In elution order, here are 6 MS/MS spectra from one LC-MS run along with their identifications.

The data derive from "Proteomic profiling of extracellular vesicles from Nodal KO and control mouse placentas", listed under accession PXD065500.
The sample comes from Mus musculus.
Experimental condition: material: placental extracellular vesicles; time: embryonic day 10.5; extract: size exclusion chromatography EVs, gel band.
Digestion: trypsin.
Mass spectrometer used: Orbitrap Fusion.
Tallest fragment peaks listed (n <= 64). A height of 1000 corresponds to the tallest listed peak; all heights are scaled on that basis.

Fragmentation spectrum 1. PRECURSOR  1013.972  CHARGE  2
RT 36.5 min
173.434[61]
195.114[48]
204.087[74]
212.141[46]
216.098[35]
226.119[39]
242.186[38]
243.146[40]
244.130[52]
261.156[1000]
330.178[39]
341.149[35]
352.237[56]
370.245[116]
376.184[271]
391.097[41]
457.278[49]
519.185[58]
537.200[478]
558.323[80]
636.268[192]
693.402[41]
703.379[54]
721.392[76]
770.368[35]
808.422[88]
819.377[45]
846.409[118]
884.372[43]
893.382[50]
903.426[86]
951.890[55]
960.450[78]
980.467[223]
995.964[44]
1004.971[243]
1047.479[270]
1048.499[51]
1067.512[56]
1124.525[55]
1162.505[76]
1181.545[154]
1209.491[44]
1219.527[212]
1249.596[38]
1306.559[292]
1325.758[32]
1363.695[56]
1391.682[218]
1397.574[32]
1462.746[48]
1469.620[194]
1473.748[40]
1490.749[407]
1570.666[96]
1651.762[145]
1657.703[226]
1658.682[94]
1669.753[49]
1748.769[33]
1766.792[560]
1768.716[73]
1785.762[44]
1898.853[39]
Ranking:
- KIQSTYSGDSGGPLVC[+58.0055]N[+0.9840]NK (90%)
Fragment assignments: internal-QS 216.098, b2 242.186, y2-H2O 243.146, y2-NH3 244.130, y2 261.156, b3-H2O 352.237, b3 370.245, y3 376.184, internal-C[+58.0055]N[+0.9840]N 391.097, b4 457.278, y4-H2O 519.185, y4 537.200, b5 558.323, y5 636.268, a6 693.402, b6-H2O 703.379, b6 721.392, b7 808.422, y7 846.409, y17-H2O^2 884.372, y17^2 893.382, y8 903.426, y9 960.450, b9 980.467, precursor-H2O^2 1004.971, y10 1047.479, y10 M+1 1048.499, b10 1067.512, b11 1124.525, y11 1162.505, b12 1181.545, y12 1219.527, y13 1306.559, a14 1363.695, b14 1391.682, a15 1462.746, y14 1469.620, b15 1490.749, y15 1570.666, b16 1651.762, y16 1657.703, y16 M+1 1658.682, b17-H2O 1748.769, b17 1766.792, y17-NH3 1768.716, y17 1785.762, y18 1898.853

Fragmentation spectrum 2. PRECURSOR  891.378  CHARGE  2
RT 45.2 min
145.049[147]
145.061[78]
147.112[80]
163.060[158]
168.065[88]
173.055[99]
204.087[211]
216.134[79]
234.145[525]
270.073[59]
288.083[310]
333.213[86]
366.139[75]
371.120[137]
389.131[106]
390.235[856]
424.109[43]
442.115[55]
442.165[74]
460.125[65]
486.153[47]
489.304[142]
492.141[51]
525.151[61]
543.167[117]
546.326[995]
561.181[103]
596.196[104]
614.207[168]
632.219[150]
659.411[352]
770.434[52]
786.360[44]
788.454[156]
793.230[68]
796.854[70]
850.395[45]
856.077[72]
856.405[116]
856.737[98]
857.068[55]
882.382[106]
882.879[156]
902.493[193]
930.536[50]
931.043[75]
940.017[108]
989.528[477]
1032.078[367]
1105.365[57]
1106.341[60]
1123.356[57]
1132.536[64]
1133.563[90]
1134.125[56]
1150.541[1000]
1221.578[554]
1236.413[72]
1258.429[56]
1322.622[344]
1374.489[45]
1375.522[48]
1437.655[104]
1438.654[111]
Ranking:
- GDN[+0.9840]GDTAC[+58.0055]SNEIGVGVSK (90%)
Fragment assignments: a2 145.061, y1 147.112, b2 173.055, y2-H2O 216.134, y2 234.145, b3-H2O 270.073, b3 288.083, y3 333.213, internal-N[+0.9840]GDT 389.131, y4 390.235, b5-H2O 442.115, b5 460.125, y5 489.304, internal-C[+58.0055]SNE 492.141, b6-H2O 543.167, y6 546.326, b6 561.181, b7-H2O 614.207, b7 632.219, y7 659.411, y8-H2O 770.434, y8 788.454, b8 793.230, precursor-H2O^2 882.382, precursor-H2O^2 M+1 882.879, y9 902.493, y10 989.528, b11 1123.356, y11-H2O 1132.536, y11 1150.541, y12 1221.578, y13 1322.622, y14 1437.655, y14 M+1 1438.654

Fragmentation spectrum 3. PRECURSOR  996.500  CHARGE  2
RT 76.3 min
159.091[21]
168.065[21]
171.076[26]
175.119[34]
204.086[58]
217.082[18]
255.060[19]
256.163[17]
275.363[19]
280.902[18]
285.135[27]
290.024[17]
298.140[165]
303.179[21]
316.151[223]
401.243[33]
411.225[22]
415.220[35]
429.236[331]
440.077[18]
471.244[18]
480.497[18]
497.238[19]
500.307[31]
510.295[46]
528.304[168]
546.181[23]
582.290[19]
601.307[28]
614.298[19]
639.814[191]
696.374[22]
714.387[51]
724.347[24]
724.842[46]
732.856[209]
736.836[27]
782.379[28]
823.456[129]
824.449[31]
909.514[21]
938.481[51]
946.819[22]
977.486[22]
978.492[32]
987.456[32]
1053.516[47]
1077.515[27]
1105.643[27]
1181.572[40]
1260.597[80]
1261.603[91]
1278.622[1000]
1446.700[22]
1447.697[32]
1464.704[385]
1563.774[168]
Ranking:
- DTVIVWPQDN[+0.9840]GLNHVQR (95%)
Elemental formula: C87H134N26O28
Monoisotopic mass: 1990.9861 Da
Fragment assignments: Imm-W 159.091, y1 175.119, b2 217.082, b3-H2O 298.140, y2 303.179, b3 316.151, a4 401.243, b4-H2O 411.225, b4 429.236, a5 500.307, b5-H2O 510.295, b5 528.304, y10-H2O^2 582.290, y11^2 639.814, b6-H2O 696.374, b6 714.387, y12-NH3^2 724.347, y12^2 732.856, y7 823.456, y7 M+1 824.449, y8 938.481, y9 1053.516, y10 1181.572, y11-NH3 1261.603, y11 1278.622, y12-H2O 1446.700, y12-H2O M+1 1447.697, y12 1464.704, y13 1563.774

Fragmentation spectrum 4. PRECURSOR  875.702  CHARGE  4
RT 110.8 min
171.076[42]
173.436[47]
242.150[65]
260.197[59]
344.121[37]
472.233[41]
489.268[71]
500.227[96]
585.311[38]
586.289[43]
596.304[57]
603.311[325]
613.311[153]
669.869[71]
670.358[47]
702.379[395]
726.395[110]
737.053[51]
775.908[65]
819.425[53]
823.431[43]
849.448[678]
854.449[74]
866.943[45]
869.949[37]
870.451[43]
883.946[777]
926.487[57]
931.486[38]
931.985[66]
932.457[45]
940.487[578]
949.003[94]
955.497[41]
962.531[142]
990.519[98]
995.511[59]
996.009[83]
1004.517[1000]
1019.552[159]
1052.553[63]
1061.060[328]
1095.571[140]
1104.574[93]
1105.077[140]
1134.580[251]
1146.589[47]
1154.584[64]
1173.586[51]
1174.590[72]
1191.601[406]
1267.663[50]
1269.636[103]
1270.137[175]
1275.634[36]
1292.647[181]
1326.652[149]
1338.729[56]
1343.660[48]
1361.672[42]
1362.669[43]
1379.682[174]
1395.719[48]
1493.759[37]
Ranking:
- SFQHLLQTLNRPDSELQLSTGN[+0.9840]GLFVNNDLK (99%)
Elemental formula: C153H243N43O51
Monoisotopic mass: 3498.7743 Da
Fragment assignments: internal-LQ 242.150, y2 260.197, internal-NND 344.121, a4 472.233, y4 489.268, b4 500.227, a5 585.311, y5-NH3 586.289, y11^2 596.304, y5 603.311, b5 613.311, b11^2 669.869, y6 702.379, b6 726.395, b13^2 775.908, b14^2 819.425, y7 849.448, b7 854.449, b15^2 883.946, b16-H2O^2 931.486, y17^2 931.985, b16^2 940.487, b8 955.497, y8 962.531, b17-H2O^2 995.511, b17-NH3^2 996.009, b17^2 1004.517, y9 1019.552, b18-NH3^2 1052.553, b18^2 1061.060, b19-H2O^2 1095.571, b19^2 1104.574, b19^2 M+1 1105.077, y10 1134.580, b20-NH3^2 1146.589, y11-H2O 1173.586, y11-H2O M+1 1174.590, y11 1191.601, b23^2 1269.636, b23^2 M+1 1270.137, y12-NH3 1275.634, y12 1292.647, b11 1338.729, y13-H2O 1361.672, y13-H2O M+1 1362.669, y13 1379.682

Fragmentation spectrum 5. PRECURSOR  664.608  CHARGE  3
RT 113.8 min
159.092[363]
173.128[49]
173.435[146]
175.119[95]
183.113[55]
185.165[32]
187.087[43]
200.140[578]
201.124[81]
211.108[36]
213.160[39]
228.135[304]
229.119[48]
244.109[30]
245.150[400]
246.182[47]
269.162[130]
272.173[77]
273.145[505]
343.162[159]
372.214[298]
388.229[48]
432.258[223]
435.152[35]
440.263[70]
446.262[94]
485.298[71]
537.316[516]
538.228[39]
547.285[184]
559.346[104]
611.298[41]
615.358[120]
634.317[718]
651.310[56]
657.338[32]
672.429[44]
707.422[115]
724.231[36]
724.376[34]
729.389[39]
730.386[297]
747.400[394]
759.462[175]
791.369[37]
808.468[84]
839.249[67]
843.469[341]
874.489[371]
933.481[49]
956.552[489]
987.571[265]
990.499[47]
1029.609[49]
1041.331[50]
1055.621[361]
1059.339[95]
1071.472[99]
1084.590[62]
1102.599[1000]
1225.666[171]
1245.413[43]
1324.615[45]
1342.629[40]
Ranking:
- N[+0.9840]GFDQC[+58.0055]DYGWLSDASVR (85%)
Fragment assignments: Imm-W 159.092, y1 175.119, y4 432.258, b4 435.152, y5 547.285, y6 634.317, b6 724.231, y7-H2O 729.389, y7 747.400, b7 839.249, y8 933.481, y9 990.499, b9-H2O 1041.331, b9 1059.339, b10 1245.413

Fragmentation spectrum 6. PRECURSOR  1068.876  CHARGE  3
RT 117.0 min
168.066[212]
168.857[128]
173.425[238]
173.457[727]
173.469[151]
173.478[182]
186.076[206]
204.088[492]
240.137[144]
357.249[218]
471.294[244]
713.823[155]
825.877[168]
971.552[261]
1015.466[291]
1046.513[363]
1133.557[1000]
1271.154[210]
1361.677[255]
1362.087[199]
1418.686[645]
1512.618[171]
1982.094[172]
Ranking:
- EKNPLLYLTGIQTDQAGDISC[+58.0055]TAEINPLK via the M+1 peak (90%)
Fragment assignments: b2-H2O 240.137, y3 357.249, y4 471.294, b8 971.552, y9 1046.513, y10 1133.557, y12 1361.677, y13 1418.686